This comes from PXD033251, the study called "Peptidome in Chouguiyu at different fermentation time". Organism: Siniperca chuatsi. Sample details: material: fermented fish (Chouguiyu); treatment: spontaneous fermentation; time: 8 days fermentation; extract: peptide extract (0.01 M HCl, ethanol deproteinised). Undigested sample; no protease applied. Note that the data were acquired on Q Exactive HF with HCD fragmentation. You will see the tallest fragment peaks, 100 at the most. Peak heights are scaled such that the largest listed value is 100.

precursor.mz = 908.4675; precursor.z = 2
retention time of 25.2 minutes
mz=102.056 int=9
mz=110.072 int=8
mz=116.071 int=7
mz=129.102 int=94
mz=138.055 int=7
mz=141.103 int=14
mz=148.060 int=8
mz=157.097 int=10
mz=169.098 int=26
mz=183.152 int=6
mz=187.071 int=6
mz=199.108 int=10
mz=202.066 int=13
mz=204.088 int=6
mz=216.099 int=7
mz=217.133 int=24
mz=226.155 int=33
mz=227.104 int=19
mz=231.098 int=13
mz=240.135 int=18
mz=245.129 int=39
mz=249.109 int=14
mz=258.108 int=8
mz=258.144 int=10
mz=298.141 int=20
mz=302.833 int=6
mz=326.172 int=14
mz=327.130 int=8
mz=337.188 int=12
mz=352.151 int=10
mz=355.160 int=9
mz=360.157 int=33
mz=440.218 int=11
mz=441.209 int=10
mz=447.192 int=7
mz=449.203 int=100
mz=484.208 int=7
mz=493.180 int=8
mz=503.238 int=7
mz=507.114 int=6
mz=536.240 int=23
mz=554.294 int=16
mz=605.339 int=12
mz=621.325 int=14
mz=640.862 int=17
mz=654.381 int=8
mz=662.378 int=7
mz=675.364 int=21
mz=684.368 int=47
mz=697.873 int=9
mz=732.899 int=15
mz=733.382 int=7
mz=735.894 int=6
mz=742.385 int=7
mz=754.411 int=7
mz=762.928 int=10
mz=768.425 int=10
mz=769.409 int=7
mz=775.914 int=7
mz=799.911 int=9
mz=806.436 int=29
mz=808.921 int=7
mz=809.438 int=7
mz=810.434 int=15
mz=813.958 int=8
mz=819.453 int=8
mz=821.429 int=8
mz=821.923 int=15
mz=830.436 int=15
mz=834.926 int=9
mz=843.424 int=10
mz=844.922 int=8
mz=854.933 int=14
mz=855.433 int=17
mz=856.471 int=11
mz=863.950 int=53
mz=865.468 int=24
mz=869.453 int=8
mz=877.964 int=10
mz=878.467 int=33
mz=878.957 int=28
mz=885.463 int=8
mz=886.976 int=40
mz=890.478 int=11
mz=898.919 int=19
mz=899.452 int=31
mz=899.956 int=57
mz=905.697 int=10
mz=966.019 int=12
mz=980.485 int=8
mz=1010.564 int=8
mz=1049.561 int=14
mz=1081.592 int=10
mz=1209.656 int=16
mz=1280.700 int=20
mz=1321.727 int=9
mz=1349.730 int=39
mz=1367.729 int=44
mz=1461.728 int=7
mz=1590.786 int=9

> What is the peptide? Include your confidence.
KPEKERIEAQASPFDA
Estimated probability: 0.99

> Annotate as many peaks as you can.
352.15: y3 +FDA | 449.20: y4 +P | 536.24: y5 +S | 1461.73: y13 | 1590.79: y14 +E | 226.16: b2 +KP | 768.43: b6 | 1010.56: b8 +IE | 1081.59: b9 +A | 1209.66: b10 +Q | 605.34: b10++ | 1280.70: b11 +A | 640.86: b11++ | 1367.73: b12 +S | 684.37: b12++ | 732.90: b13++ +P | 806.44: b14++ +F | 863.95: b15++ +D | 187.07: y2-H2O | 337.19: b3-H2O | 1349.73: b12-H2O | 675.36: b12-H2O++ | 854.93: b15-H2O++ | 855.43: b15-NH3++ | 899.45: parent-H2O++ | 899.96: parent-NH3++ | 199.11: int(PE-CO) | 217.13: int(PF-CO) | 227.10: int(PE) | 240.14: int(EK-H2O) | 245.13: int(PF) | 258.14: int(EK) | 360.16: int(PFD) | 102.06: immonium E

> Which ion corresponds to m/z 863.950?
The peak at m/z 863.950 belongs to b15++, i.e. the first 15 residues (KPEKERIEAQASPFD), charge 2+.